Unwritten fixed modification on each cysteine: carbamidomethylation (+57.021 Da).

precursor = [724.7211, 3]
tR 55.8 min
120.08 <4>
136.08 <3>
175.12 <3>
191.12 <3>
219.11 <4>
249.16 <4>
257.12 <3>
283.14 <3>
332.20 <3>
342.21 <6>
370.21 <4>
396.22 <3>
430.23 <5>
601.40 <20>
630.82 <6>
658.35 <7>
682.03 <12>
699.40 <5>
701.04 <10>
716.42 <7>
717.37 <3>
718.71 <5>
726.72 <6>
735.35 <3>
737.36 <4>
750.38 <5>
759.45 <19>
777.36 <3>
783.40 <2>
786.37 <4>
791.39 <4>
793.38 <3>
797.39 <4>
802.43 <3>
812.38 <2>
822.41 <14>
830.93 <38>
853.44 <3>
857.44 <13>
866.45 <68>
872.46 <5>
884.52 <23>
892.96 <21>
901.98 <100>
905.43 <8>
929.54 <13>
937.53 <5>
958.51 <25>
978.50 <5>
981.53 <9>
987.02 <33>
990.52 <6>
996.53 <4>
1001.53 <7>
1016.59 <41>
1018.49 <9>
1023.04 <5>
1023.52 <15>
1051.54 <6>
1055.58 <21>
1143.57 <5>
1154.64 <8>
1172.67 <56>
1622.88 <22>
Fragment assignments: nothing assigned
Assignment: unassigned
Neutral mass: 2171.141 Da

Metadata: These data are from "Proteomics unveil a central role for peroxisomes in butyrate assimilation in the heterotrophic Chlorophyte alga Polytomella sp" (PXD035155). Taxonomy: Polytomella sp. SAG 198.80. The sample: strain: SAG 198.80; material: cells; medium: HAP medium with acetate (1 gC/L); time: exponential growth phase. Proteins were subjected to digestion with trypsin. Measured on Q Exactive HF.